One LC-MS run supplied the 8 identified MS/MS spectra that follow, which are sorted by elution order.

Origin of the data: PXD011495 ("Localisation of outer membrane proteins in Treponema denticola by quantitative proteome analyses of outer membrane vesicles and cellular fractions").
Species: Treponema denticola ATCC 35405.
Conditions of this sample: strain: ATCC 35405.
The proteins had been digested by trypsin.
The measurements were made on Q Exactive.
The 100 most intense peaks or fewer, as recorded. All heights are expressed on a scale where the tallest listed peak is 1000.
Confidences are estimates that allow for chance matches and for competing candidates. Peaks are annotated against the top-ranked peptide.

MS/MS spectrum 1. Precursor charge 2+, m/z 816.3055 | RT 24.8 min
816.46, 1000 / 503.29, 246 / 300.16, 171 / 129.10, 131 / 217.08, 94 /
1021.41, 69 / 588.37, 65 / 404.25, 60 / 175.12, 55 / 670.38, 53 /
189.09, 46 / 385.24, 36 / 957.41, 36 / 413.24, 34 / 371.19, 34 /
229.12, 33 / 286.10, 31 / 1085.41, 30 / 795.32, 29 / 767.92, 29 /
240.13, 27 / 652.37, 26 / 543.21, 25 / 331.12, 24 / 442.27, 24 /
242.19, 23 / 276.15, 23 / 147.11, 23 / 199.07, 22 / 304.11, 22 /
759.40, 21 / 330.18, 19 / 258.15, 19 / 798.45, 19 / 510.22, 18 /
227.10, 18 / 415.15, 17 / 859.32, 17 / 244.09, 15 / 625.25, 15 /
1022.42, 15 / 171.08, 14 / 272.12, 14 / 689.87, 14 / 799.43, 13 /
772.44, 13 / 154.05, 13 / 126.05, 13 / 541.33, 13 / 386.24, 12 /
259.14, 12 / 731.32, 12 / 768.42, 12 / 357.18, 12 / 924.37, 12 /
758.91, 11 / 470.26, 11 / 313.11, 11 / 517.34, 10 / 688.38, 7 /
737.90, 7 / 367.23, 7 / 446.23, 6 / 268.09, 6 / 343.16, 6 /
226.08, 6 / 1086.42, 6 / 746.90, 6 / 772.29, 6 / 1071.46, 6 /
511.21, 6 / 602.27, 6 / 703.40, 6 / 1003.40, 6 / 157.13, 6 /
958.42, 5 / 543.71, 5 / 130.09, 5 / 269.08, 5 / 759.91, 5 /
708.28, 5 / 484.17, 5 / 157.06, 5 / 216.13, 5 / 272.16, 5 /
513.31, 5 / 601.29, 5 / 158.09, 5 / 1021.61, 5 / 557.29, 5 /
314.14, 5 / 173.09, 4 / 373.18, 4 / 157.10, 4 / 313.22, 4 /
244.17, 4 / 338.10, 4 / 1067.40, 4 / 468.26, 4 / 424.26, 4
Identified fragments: 147.11 y1 | 276.15 y2 | 510.22 y4 | 625.25 y5 | 772.29 y6 | 859.32 y7 | 1085.41 y9 | 543.21 y9++ | 217.08 b2 | 304.11 b3 | 129.10 y1-H2O | 130.09 y1-NH3 | 258.15 y2-H2O | 446.23 y4-CH4SO | 708.28 y6-CH4SO | 795.32 y7-CH4SO | 924.37 y8-CH4SO | 1021.41 y9-CH4SO | 1067.40 y9-H2O | 511.21 y9-CH4SO++ | 199.07 b2-H2O | 286.10 b3-H2O | 415.15 b4-H2O | 189.09 a2 | 543.71 y9++ isotope | 1022.42 y9-CH4SO isotope | 1086.42 y9 isotope
Sequence: SESENPESM[Oxidation]DSM[Oxidation]EK (0.99)
Organism: Treponema denticola

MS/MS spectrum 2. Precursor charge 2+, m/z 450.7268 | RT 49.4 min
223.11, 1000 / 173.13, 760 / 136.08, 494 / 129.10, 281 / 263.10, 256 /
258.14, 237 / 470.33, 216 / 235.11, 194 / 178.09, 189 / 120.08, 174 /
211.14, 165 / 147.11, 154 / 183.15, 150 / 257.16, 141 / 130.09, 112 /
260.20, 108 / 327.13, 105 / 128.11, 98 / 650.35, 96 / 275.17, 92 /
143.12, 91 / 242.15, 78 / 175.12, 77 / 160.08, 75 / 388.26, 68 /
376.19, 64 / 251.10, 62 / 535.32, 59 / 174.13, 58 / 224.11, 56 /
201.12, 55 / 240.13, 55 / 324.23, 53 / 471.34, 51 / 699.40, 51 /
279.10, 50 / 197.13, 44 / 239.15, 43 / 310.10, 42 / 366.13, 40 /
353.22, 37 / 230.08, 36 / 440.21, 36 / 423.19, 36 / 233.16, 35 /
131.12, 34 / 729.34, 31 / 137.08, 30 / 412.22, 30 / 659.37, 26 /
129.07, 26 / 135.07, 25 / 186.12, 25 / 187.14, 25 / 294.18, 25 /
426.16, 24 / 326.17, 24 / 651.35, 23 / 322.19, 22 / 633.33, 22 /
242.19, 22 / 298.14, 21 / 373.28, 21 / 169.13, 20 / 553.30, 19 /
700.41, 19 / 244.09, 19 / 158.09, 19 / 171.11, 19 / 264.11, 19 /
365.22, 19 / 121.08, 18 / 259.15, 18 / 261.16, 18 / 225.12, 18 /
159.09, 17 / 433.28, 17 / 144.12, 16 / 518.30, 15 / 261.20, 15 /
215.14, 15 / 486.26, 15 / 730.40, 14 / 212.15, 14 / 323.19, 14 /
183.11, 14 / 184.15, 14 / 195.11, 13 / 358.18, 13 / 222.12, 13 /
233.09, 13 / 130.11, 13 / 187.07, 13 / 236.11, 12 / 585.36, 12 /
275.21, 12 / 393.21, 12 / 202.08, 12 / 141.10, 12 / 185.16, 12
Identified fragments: 147.11 y1 | 275.17 y2 | 388.26 y3 | 535.32 y4 | 650.35 y5 | 251.10 b2 | 366.13 b3 | 129.10 y1-H2O | 130.09 y1-NH3 | 257.16 y2-H2O | 258.14 y2-NH3 | 518.30 y4-NH3 | 633.33 y5-NH3 | 233.09 b2-H2O | 223.11 a2 | 376.19 DFL internal | 426.16 YDF internal | 120.08 immonium F | 136.08 immonium Y | 121.08 immonium F isotope | 130.11 y1-H2O isotope | 137.08 immonium Y isotope | 224.11 a2 isotope | 259.15 y2-NH3 isotope | 651.35 y5 isotope
Sequence: SYDFLQK (0.99)
Organism: Treponema denticola

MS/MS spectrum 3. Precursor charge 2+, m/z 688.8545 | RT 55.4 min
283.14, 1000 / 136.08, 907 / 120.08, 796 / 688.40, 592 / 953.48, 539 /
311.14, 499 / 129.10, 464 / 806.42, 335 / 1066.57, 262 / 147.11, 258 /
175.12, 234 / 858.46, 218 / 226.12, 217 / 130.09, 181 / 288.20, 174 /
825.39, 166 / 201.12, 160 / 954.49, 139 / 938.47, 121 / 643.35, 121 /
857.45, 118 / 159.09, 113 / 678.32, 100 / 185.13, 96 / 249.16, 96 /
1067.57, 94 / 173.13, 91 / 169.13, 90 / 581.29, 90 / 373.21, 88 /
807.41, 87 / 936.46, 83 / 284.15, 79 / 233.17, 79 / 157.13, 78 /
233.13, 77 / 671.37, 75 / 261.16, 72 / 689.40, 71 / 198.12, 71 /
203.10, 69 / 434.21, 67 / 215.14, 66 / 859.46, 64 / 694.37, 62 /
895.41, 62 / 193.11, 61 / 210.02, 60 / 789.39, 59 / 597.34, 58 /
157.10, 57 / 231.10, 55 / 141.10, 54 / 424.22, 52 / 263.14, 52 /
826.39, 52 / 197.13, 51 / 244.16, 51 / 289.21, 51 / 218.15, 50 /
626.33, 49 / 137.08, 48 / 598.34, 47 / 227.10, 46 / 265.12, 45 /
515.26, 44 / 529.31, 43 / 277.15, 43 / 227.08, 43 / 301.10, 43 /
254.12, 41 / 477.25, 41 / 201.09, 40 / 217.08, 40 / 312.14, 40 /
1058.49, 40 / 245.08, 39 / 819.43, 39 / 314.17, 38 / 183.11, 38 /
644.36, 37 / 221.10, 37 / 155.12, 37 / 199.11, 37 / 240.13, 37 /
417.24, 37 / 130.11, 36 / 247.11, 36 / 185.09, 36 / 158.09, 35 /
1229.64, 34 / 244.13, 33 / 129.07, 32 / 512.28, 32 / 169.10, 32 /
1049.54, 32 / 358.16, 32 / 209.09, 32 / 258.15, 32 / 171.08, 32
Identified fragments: 147.11 y1 | 373.21 y3 | 529.31 y4 | 643.35 y5 | 806.42 y6 | 953.48 y7 | 477.25 y7++ | 1066.57 y8 | 1229.64 y9 | 311.14 b2 | 424.22 b3 | 129.10 y1-H2O | 130.09 y1-NH3 | 258.15 y2-H2O | 512.28 y4-NH3 | 626.33 y5-NH3 | 789.39 y6-NH3 | 936.46 y7-NH3 | 1049.54 y8-NH3 | 283.14 a2 | 199.11 PE-CO internal | 209.09 PE-H2O internal | 227.10 PE internal | 233.17 IF-CO internal | 249.16 YI-CO internal | 261.16 IF internal | 277.15 YI internal | 434.21 YNR internal | 581.29 FYNR internal | 120.08 immonium F | 136.08 immonium Y | 130.11 y1-H2O isotope | 137.08 immonium Y isotope | 284.15 a2 isotope | 312.14 b2 isotope | 644.36 y5 isotope | 954.49 y7 isotope | 1067.57 y8 isotope
Sequence: FYIFYNRPEK (0.99)
Organism: Treponema denticola

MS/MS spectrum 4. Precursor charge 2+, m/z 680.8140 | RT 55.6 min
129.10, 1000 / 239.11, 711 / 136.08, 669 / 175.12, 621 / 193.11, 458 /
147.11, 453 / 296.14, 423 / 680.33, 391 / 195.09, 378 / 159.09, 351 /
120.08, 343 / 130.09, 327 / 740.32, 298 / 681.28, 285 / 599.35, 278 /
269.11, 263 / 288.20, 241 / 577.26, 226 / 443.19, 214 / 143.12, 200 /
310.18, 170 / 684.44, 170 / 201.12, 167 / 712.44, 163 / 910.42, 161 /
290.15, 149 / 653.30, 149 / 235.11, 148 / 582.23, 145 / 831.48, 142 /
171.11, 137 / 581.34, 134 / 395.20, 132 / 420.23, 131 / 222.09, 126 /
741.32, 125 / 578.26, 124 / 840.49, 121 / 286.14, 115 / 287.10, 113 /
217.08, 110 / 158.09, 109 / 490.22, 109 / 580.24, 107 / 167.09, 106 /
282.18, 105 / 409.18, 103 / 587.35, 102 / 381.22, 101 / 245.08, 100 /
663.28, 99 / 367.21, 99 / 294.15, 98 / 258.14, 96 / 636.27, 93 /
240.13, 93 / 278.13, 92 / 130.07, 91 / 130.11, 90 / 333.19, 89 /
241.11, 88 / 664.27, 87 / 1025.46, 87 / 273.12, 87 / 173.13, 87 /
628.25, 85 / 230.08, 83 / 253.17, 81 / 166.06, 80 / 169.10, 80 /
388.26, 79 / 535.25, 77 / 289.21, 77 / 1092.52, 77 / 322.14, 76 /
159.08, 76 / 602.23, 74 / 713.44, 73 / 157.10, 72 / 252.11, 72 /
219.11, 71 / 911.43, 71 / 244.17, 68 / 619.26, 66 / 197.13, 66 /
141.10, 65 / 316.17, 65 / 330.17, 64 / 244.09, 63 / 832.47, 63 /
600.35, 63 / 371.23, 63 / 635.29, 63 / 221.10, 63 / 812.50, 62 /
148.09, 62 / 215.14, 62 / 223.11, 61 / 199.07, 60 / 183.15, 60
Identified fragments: 147.11 y1 | 333.19 y2 | 420.23 y3 | 535.25 y4 | 1092.52 y9 | 269.11 b2 | 129.10 y1-H2O | 130.09 y1-NH3 | 316.17 y2-NH3 | 241.11 a2 | 159.09 immonium W | 130.11 y1-H2O isotope
Sequence: HMSEILDDSWK (0.90)
Organism: Treponema denticola

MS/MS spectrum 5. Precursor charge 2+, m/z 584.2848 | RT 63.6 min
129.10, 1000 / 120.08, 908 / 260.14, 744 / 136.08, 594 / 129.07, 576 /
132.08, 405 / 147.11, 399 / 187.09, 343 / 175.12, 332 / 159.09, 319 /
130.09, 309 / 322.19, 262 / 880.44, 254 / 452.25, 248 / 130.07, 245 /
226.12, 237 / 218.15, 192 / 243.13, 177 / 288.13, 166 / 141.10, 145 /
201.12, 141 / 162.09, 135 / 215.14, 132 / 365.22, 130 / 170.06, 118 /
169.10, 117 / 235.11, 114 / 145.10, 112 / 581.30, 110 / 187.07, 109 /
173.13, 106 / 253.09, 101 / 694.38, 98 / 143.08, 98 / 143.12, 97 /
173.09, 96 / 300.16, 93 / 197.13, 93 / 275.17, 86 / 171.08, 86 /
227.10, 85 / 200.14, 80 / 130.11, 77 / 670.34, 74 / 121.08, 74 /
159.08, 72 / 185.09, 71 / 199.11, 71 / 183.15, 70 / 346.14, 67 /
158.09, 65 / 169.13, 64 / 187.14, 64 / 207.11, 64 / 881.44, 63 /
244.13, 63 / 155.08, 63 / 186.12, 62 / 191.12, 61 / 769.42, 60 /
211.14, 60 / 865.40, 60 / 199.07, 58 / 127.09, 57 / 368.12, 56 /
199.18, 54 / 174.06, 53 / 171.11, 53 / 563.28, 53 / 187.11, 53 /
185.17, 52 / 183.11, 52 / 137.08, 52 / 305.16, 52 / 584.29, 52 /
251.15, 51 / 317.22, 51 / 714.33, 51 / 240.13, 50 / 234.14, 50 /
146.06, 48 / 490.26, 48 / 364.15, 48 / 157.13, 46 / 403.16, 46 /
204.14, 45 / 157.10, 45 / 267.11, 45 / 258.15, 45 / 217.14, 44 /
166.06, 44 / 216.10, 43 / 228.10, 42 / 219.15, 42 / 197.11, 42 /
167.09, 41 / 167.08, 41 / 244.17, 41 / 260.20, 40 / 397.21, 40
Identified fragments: 147.11 y1 | 218.15 y2 | 365.22 y3 | 452.25 y4 | 581.30 y5 | 694.38 y6 | 880.44 y8 | 288.13 b2 | 129.10 y1-H2O | 130.09 y1-NH3 | 200.14 y2-H2O | 201.12 y2-NH3 | 563.28 y5-H2O | 260.14 a2 | 584.29 precursor++ | 300.16 GEI internal | 346.14 ESF-H2O internal | 364.15 ESF internal | 120.08 immonium F | 159.09 immonium W | 121.08 immonium F isotope | 130.11 y1-H2O isotope | 881.44 y8 isotope
Sequence: TWGEIESFAK (0.90)
Organism: Treponema denticola

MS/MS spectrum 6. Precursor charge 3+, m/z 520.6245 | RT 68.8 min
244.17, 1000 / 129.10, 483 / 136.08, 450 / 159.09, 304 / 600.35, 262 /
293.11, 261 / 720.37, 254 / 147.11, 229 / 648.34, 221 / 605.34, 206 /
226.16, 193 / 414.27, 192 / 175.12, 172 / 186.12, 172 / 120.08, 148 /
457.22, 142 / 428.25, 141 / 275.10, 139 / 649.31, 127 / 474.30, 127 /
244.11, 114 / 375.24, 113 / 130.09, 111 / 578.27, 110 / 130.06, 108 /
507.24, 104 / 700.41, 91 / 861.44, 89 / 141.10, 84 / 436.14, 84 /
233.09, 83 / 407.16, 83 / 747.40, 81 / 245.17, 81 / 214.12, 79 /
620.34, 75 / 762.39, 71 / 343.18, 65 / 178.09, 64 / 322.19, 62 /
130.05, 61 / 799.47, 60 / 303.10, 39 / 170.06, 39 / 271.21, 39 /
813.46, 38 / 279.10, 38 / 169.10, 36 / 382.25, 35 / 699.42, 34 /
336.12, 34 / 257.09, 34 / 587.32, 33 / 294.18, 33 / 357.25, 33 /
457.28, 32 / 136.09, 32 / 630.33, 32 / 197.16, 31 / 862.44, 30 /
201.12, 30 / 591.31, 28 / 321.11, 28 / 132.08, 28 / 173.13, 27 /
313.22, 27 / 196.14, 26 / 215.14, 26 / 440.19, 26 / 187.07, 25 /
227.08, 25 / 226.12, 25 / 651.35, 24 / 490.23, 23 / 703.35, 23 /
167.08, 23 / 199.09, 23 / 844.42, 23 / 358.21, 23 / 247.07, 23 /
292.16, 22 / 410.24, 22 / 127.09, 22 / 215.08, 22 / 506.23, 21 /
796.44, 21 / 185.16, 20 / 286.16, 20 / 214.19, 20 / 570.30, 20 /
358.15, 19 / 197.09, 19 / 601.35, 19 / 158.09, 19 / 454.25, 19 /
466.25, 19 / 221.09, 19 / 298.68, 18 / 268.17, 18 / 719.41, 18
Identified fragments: 147.11 y1 | 244.17 y2 | 357.25 y3 | 414.27 y4 | 600.35 y5 | 699.42 y6 | 813.46 y7 | 313.22 b3 | 428.25 b4 | 591.31 b5 | 648.34 b6 | 747.40 b7 | 861.44 b8 | 129.10 y1-H2O | 130.09 y1-NH3 | 226.16 y2-H2O | 292.16 y5-NH3++ | 796.44 y7-NH3 | 410.24 b4-H2O | 630.33 b6-H2O | 844.42 b8-NH3 | 214.19 a2 | 620.34 a6 | 719.41 a7 | 268.17 GLP internal | 336.12 DYG internal | 343.18 VWG internal | 407.16 ADYG internal | 457.22 NVWG internal | 136.08 immonium Y | 159.09 immonium W | 245.17 y2 isotope | 601.35 y5 isotope | 862.44 b8 isotope
Sequence: KIADYGVNVWGLPK (0.99)
Organism: Treponema denticola

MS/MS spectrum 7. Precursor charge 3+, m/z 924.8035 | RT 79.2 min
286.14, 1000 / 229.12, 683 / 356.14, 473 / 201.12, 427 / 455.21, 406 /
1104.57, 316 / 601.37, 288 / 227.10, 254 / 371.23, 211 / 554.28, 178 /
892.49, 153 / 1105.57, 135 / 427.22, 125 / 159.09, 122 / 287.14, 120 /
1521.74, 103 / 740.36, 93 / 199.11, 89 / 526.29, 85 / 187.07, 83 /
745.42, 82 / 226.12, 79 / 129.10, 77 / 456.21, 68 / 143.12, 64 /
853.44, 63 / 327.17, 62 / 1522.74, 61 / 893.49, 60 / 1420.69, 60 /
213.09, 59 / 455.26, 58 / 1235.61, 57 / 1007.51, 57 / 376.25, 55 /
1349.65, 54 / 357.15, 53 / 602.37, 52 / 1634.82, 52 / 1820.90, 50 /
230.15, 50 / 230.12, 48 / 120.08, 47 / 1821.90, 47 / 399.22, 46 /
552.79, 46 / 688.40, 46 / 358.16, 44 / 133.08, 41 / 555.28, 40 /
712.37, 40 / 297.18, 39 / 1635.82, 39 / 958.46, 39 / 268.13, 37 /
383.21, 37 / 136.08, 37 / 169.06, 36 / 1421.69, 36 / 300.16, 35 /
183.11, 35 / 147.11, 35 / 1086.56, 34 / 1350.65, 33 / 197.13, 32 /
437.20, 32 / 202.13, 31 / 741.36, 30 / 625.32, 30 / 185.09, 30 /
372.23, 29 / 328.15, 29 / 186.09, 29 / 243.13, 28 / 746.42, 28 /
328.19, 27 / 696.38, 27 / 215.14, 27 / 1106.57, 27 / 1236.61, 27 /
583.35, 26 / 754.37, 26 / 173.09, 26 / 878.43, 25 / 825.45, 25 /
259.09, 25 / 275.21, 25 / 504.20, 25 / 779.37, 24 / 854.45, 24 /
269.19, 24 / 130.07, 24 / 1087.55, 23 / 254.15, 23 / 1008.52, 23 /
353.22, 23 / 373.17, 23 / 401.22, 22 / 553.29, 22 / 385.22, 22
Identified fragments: 147.11 y1 | 275.21 y2 | 376.25 y3 | 601.37 y5 | 688.40 y6 | 745.42 y7 | 892.49 y8 | 1007.51 y9 | 1104.57 y10 | 552.79 y10++ | 1235.61 y11 | 1349.65 y12 | 1420.69 y13 | 1521.74 y14 | 1634.82 y15 | 1820.90 y16 | 229.12 b2 | 286.14 b3 | 399.22 b4 | 625.32 b6 | 129.10 y1-H2O | 583.35 y5-H2O | 1086.56 y10-H2O | 268.13 b3-H2O | 201.12 a2 | 371.23 a4 | 169.06 EG-H2O internal | 173.09 TA internal | 185.09 SP internal | 186.09 AN internal | 187.07 EG internal | 197.13 LT-H2O internal | 199.11 PE-CO internal | 213.09 PD internal | 215.14 LT internal | 226.12 PQ internal | 227.10 PE internal | 230.15 TK internal | 259.09 EE internal | 300.16 EGL internal | 327.17 PQT internal | 328.19 EVV internal | 356.14 PEE internal | 358.16 EEV internal | 383.21 WLT-H2O internal | 385.22 VVW internal | 401.22 WLT internal | 455.21 PEEV internal | 455.26 PQTK internal | 554.28 PEEVV internal | 740.36 PEEVVW internal | 120.08 immonium F | 159.09 immonium W | 202.13 a2 isotope | 230.12 b2 isotope | 287.14 b3 isotope | 357.15 PEE internal isotope | 372.23 a4 isotope | 456.21 PEEV internal isotope | 553.29 y10++ isotope | 555.28 PEEVV internal isotope | 602.37 y5 isotope | 741.36 PEEVVW internal isotope | 746.42 y7 isotope | 893.49 y8 isotope | 1008.52 y9 isotope | 1087.55 y10-H2O isotope | 1105.57 y10 isotope | 1106.57 y10 2nd isotope | 1236.61 y11 isotope | 1350.65 y12 isotope | 1421.69 y13 isotope | 1522.74 y14 isotope | 1635.82 y15 isotope | 1821.90 y16 isotope
Sequence: VEGLPEEVVWLTANMPDFGSPQTKK (0.99)
Organism: Treponema denticola

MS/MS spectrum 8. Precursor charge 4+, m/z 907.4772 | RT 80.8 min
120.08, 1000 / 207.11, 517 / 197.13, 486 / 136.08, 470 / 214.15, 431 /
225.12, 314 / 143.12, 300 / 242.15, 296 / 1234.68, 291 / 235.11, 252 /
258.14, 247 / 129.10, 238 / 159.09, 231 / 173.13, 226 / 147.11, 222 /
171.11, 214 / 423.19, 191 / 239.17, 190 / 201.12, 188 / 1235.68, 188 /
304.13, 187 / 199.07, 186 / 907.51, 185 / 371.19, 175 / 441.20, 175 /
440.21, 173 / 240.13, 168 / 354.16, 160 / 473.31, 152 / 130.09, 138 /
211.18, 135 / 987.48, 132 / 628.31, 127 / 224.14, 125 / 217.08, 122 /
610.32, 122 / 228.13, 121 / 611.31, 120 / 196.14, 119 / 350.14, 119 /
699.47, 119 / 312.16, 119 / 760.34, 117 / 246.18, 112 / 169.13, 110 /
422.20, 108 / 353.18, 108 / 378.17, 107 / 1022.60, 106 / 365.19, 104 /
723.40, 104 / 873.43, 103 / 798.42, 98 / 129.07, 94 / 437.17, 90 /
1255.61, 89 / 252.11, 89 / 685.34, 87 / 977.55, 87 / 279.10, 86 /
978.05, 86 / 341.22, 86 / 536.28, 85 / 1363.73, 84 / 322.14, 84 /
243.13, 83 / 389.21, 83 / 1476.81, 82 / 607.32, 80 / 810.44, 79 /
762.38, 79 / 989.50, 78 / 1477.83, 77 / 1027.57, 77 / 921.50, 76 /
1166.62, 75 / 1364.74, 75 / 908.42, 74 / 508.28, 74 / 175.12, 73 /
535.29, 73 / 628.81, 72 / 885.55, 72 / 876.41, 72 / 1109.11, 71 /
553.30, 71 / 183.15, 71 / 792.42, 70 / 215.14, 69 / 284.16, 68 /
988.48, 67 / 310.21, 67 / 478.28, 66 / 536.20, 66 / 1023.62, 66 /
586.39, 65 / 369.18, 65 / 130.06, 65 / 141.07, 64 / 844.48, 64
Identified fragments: 147.11 y1 | 246.18 y2 | 473.31 y4 | 586.39 y5 | 699.47 y6 | 885.55 y8 | 1022.60 y9 | 1234.68 y11 | 1363.73 y12 | 1476.81 y13 | 977.55 y17++ | 242.15 b2 | 371.19 b3 | 129.10 y1-H2O | 130.09 y1-NH3 | 224.14 b2-H2O | 225.12 b2-NH3 | 353.18 b3-H2O | 354.16 b3-NH3 | 440.21 b4-H2O | 441.20 b4-NH3 | 553.30 b5-H2O | 610.32 b6-H2O | 611.31 b6-NH3 | 723.40 b7-H2O | 810.44 b8-H2O | 214.15 a2 | 143.12 IG-CO internal | 171.11 IG internal | 173.13 SI-CO internal | 199.07 ES-H2O internal | 201.12 SI internal | 207.11 SF-CO internal | 215.14 LE-CO internal | 217.08 ES internal | 228.13 LN internal | 235.11 SF internal | 240.13 SIG-H2O internal | 243.13 LE internal | 252.11 NH internal | 258.14 SIG internal | 279.10 DY internal | 304.13 SFS-H2O internal | 322.14 SFS internal | 341.22 ILN internal | 350.14 SFD internal | 365.19 LNH internal | 378.17 DYV internal | 437.17 SSFD internal | 478.28 ILNH internal | 120.08 immonium F | 136.08 immonium Y | 978.05 y17++ isotope | 1235.68 y11 isotope | 1364.74 y12 isotope | 1477.83 y13 isotope
Sequence: QLESIGLSFSSFDYVILNHLEPDHADLINLVK (0.90)
Organism: Treponema denticola